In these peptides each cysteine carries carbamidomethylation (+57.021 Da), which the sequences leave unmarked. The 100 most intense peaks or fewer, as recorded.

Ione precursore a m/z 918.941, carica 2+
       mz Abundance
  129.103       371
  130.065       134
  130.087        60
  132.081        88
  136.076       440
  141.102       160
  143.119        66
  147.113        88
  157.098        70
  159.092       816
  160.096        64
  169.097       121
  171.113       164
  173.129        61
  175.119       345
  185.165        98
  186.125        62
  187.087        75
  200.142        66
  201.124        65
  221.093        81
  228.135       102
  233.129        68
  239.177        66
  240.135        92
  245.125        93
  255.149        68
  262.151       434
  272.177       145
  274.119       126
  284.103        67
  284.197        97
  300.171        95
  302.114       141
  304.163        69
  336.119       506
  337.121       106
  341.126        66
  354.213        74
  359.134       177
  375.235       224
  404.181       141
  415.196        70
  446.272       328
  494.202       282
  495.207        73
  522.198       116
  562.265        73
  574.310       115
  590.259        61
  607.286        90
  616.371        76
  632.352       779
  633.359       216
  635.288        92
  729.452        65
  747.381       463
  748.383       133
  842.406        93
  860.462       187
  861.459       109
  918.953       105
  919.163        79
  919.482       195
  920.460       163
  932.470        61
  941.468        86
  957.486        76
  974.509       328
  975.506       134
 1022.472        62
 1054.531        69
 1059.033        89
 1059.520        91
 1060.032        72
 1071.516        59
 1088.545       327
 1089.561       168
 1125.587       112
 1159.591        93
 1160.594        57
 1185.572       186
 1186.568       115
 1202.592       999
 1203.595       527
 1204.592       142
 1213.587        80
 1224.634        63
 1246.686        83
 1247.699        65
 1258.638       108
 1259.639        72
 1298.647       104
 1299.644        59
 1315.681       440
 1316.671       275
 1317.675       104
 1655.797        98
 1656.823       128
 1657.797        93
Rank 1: YGDWLNNNIDWALSR
Match confidence: 99%
Species: Streptomyces peucetius; Precursor neutral mass: 1835.867 Da; Residues whose order the peaks leave open: Y1-G2
Peaks accounted for: y1 +R at 175.119, y2 +S at 262.151, y3 +L at 375.235, y4 +A at 446.272, y5 +W at 632.352, y6 +D at 747.381, y7 +I at 860.462, y8 +N at 974.509, y9 +N at 1088.545, y10 +N at 1202.592, y11 +L at 1315.681, b2 +YG at 221.093, b3 +D at 336.119, b4 +W at 522.198, b5 +L at 635.288, y2-NH3 at 245.125, y8-NH3 at 957.486, y9-NH3 at 1071.516, y10-NH3 at 1185.572, y11-NH3 at 1298.647, y14-H2O at 1655.797, a4 at 494.202, a5 at 607.286, int LS-CO at 173.129, int LS at 201.124, int LN at 228.135, int WL-CO at 272.177, int DW-CO at 274.119, int WL at 300.171, int DW at 302.114, int GDW at 359.134, int DWL at 415.196, Imm-Y at 136.076, Imm-W at 159.092, Imm-W iso1 at 160.096, b3 iso1 at 337.121, a4 iso1 at 495.207, y5 iso1 at 633.359, y6 iso1 at 748.383, y7 iso1 at 861.459, y8 iso1 at 975.506, y10-NH3 iso1 at 1186.568, y10 iso1 at 1203.595, y10 iso2 at 1204.592, y11-NH3 iso1 at 1299.644

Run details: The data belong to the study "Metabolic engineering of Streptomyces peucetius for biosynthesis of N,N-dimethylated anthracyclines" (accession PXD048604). Organism of origin: Streptomyces peucetius subsp. caesius. The digesting enzyme was trypsin. The instrument in this experiment was Q Exactive HF; ions were fragmented by HCD.